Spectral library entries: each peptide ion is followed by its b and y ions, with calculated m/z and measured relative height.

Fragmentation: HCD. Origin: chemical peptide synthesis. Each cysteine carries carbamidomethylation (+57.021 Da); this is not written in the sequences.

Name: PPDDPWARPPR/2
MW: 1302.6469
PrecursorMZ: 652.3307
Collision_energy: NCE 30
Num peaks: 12
175.119 5 y1
310.140 4 b3
369.224 10 y3
425.167 54 b4
440.251 100 y7^2
497.764 29 y8^2
522.219 4 b5
555.278 11 y9^2
603.804 17 y10^2
879.495 26 y7
935.437 5 b8
994.522 4 y8

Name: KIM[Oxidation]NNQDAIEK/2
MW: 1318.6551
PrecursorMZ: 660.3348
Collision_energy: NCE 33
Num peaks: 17
147.113 67 y1
242.186 8 b2
276.155 70 y2
389.239 29 y3
430.700 37 b7^2
460.277 35 y4
466.219 11 b8^2
575.304 12 y5
703.362 7 y6
817.405 9 y7
860.393 49 b7
931.430 100 b8
931.448 100 y8
1044.514 51 b9
1078.483 39 y9
1173.557 23 b10
1191.567 12 y10

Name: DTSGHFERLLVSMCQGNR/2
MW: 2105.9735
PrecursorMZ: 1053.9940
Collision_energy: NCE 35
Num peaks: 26
175.119 52 y1
217.082 5 b2
289.162 4 y2
346.183 9 y3
474.242 4 y4
498.194 26 b5
578.791 4 b10^2
634.273 6 y5
645.263 13 b6
667.345 20 y11^2
671.841 8 b12^2
731.866 4 y12^2
765.313 6 y6
774.305 15 b7
805.401 5 y13^2
852.345 25 y7
873.930 10 y14^2
902.441 7 y15^2
930.406 9 b8
945.957 3 y16^2
951.414 20 y8
966.938 5 b17^2
996.481 100 y17^2
1064.498 14 y9
1177.582 10 y10
1255.643 6 b11

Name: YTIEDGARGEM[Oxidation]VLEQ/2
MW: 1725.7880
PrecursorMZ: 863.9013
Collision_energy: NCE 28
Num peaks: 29
147.076 100 y1
265.118 41 b2
276.119 33 y2
378.202 4 b3
389.203 15 y3
489.240 5 y8^2
507.245 10 b4
546.751 8 b10^2
620.269 72 b11^2
622.272 6 b5
635.307 3 y5
669.803 22 b12^2
675.304 3 y12^2
726.345 2 b13^2
750.330 3 b7
782.370 2 y14^2
906.432 14 b8
963.453 4 b9
977.472 7 y8
1048.509 3 y9
1092.496 21 b10
1105.531 14 y10
1220.558 22 y11
1239.531 28 b11
1338.599 46 b12
1349.600 23 y12
1451.683 52 b13
1462.684 11 y13
1580.726 24 b14